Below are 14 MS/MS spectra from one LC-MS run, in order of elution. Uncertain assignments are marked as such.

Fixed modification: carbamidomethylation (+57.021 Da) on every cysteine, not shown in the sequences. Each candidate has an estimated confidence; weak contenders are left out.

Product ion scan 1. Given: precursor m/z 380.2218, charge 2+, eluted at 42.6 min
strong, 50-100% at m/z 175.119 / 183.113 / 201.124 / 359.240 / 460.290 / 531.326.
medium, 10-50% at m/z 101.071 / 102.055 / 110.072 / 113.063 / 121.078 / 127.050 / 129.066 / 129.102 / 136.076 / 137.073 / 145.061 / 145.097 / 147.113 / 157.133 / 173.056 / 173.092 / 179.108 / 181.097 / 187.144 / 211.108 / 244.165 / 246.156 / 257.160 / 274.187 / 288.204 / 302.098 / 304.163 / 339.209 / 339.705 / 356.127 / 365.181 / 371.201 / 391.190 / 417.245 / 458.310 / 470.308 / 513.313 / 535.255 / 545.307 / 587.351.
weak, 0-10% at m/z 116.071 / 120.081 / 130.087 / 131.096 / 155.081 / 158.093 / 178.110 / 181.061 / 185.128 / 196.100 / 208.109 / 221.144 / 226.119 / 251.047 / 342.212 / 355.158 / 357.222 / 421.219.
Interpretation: EVATAIR, very likely, 90%
Modifications: none; Formula: C32H58N10O11; Calculated monoisotopic mass: 758.4287 Da; Bond coverage: 5 of 6; Order not shown by the fragments: E1-V2
Marked peaks: 175.12 = y1, 288.20 = y2, 359.24 = y3, 460.29 = y4, 531.33 = y5, 158.09 = y1-NH3, 342.21 = y3-NH3, 513.31 = y5-H2O, 257.16 = y5-H2O 2+, 211.11 = b2-H2O, 102.06 = a1, 201.12 = a2

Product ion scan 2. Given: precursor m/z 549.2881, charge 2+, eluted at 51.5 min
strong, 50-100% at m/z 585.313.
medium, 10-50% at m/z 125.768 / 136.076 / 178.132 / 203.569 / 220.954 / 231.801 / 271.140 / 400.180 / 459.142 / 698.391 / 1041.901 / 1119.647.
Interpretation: unassigned

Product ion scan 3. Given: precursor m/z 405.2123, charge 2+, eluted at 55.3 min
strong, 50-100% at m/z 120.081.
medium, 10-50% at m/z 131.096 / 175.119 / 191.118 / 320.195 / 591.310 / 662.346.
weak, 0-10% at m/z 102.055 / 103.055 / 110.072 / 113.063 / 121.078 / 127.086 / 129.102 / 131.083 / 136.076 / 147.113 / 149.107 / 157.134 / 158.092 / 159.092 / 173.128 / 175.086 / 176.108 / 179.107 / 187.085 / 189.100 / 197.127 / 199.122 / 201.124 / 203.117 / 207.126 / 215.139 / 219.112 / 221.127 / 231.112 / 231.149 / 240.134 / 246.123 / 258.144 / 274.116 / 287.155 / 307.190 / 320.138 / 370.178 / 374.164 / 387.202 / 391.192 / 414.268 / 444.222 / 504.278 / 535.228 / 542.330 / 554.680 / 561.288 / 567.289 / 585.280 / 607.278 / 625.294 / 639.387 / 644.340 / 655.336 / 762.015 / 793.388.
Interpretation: FASISER, very likely, 90%
Modifications: none; Formula: C35H56N10O12; Calculated monoisotopic mass: 808.4079 Da; Bond coverage: 5 of 6; Protein's organism: Physcomitrium patens; Order not shown by the fragments: S5-E6
Marked peaks: 175.12 = y1, 391.19 = y3, 504.28 = y4, 591.31 = y5, 662.35 = y6, 219.11 = b2, 158.09 = y1-NH3, 374.16 = y3-NH3, 287.16 = y5-H2O 2+, 644.34 = y6-H2O, 191.12 = a2, 173.13 = int SI-CO, 201.12 = int SI, 102.06 = imm E, 120.08 = imm F

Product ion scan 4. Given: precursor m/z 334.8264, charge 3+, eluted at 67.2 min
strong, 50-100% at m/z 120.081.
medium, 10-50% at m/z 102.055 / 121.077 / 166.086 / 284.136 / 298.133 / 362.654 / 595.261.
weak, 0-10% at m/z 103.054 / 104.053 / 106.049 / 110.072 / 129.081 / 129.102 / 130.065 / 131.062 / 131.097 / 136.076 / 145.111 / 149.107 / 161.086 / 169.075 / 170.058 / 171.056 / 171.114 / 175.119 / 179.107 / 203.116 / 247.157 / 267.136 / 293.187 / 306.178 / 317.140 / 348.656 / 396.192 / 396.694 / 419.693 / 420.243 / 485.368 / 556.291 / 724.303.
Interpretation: no peptide assigned

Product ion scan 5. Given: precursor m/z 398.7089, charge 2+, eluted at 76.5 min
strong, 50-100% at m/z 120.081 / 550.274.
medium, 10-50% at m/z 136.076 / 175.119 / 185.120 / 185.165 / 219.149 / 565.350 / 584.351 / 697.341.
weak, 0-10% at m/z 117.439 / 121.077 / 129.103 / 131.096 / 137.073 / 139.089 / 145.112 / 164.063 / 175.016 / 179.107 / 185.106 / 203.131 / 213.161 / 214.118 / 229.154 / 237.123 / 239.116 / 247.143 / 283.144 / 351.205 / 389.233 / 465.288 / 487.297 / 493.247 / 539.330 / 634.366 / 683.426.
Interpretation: VFGGFNR, likely, 65% / something else, long shot, 35%
Marked peaks: 175.12 = y1, 493.25 = y4, 550.27 = y5, 697.34 = y6, 247.14 = b2, 219.15 = a2, 120.08 = imm F

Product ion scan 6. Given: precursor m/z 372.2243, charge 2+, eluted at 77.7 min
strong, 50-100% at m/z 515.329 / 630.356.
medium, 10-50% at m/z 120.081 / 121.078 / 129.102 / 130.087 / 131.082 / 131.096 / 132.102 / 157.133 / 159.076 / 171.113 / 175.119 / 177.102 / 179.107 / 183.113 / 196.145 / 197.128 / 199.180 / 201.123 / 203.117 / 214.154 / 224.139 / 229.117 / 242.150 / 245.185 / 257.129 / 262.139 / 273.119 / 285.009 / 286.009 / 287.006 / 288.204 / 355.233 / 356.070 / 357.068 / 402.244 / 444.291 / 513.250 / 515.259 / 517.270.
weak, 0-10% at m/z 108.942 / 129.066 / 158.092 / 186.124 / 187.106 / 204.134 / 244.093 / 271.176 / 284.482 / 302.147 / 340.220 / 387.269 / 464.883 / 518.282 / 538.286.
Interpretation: IDGAVLR, long shot, 25% / LDGAVLR, long shot, 25% / LDGAVIR, long shot, 25% / something else, long shot, 25%
Marked peaks under the best match: 175.12 = y1, 288.20 = y2, 387.27 = y3, 515.33 = y5, 630.36 = y6, 229.12 = b2, 158.09 = y1-NH3, 271.18 = y2-NH3, 201.12 = a2, 244.09 = int DGA

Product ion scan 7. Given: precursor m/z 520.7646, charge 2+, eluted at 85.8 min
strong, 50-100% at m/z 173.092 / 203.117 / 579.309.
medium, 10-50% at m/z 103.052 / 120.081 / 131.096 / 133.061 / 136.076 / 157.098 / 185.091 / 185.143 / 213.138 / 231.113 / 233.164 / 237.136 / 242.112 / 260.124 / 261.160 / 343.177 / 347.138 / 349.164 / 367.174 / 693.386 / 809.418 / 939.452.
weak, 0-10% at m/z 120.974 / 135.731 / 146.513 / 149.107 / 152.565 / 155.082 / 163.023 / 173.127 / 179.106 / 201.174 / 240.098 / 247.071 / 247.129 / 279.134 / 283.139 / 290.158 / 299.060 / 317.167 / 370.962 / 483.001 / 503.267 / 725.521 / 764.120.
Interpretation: no confident match

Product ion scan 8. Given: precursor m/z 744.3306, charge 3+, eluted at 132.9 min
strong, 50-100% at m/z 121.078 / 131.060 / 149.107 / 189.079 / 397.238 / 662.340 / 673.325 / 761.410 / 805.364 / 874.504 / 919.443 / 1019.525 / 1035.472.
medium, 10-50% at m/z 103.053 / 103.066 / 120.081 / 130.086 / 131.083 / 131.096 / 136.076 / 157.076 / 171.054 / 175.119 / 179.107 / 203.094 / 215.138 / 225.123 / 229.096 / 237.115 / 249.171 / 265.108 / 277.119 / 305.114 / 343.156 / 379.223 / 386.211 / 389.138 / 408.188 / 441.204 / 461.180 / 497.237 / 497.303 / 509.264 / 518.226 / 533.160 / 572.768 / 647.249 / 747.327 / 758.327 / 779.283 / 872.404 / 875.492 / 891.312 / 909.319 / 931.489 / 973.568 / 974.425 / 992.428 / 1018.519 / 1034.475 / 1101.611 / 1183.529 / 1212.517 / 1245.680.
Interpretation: unknown

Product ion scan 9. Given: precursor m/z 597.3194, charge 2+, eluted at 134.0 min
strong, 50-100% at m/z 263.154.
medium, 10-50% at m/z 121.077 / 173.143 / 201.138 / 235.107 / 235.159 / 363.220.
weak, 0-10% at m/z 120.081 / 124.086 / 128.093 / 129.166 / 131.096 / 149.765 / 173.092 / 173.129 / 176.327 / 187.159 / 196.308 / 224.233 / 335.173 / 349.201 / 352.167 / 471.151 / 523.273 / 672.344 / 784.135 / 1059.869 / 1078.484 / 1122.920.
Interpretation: unassigned

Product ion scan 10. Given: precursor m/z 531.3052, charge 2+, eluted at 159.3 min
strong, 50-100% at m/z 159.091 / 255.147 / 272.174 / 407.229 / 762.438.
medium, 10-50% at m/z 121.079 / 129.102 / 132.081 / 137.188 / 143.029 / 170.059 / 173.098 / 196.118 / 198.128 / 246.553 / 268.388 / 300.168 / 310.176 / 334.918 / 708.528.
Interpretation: WLIELPYK, likely, 65% / something else, long shot, 35%
Marked peaks: 310.18 = y2, 407.23 = y3, 762.44 = y6, 300.17 = b2, 129.10 = y1-H2O, 272.17 = a2, 159.09 = imm W

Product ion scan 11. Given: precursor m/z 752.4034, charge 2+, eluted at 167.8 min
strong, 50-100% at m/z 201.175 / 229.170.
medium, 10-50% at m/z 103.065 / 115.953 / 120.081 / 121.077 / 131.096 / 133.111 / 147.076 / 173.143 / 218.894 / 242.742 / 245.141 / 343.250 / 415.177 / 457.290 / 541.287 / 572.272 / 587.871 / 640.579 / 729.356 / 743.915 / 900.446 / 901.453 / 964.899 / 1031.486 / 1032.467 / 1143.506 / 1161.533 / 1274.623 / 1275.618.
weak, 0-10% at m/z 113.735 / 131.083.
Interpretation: no peptide assigned

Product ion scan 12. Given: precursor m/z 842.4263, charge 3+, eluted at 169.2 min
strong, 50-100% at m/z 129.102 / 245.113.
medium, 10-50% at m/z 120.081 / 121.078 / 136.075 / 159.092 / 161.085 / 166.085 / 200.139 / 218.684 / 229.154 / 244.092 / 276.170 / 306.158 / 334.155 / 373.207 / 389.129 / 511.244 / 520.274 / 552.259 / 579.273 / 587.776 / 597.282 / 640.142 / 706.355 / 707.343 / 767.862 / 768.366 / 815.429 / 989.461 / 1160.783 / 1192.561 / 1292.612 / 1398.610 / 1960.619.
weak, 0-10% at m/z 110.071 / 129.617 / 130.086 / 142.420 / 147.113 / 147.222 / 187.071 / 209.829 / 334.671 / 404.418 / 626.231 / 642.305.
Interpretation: unknown

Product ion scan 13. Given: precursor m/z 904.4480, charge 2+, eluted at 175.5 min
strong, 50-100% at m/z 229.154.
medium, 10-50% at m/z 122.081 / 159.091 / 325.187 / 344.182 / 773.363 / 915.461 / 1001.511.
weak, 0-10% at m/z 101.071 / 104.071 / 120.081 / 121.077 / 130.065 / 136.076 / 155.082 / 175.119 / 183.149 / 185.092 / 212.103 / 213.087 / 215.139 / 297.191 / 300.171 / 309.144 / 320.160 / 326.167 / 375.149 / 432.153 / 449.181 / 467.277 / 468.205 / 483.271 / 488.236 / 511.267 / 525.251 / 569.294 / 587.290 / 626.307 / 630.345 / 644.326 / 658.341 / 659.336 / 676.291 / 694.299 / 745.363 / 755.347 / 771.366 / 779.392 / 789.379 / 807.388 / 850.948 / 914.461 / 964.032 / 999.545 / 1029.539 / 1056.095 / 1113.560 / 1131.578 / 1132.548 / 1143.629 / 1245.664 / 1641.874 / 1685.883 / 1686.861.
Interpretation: no confident match

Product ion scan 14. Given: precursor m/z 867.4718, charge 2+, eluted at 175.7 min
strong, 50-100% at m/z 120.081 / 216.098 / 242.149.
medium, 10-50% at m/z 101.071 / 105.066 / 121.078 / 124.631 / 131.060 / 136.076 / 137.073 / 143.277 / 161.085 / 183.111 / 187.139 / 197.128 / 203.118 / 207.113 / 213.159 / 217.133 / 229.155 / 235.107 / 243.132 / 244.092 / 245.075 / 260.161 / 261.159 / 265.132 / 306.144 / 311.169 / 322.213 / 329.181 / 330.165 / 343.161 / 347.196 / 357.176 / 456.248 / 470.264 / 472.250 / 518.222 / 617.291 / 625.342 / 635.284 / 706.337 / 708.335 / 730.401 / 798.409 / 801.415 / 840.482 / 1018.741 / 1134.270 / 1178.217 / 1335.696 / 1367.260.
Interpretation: AYAETVALLDQVLSQI, very likely, 90%
Modifications: none; Formula: C78H128N18O26; Calculated monoisotopic mass: 1732.9247 Da; Bond coverage: 5 of 15; Protein's organism: Physcomitrium patens; Order not shown by the fragments: A1-Y2, E4-A7, L8-L13, Q15-I16
Marked peaks: 260.16 = y2, 347.20 = y3, 235.11 = b2, 306.14 = b3, 706.34 = b7, 242.15 = y2-H2O, 243.13 = y2-NH3, 329.18 = y3-H2O, 330.17 = y3-NH3, 518.22 = b5-H2O, 617.29 = b6-H2O, 801.42 = b8-H2O, 207.11 = a2, 343.16 = int DQV, 357.18 = int LDQ, 470.26 = int LLDQ, 101.07 = imm Q, 136.08 = imm Y

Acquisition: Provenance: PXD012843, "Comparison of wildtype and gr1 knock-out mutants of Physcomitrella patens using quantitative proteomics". Origin (species): Physcomitrium patens. 15N metabolic labelling of protonema, mill homogenisation, SDS extraction, FASP tryptic digestion; nanoLC C18 50 cm gradient on Q Exactive Plus, positive mode, top-12 HCD data-dependent acquisition. Conditions of this sample: material: protonema; treatment: low light; mixed genotypes: wild type background (plastid roGFP2 sensor line) and gr1 knockout. For digestion, trypsin was used. Fragmentation = HCD.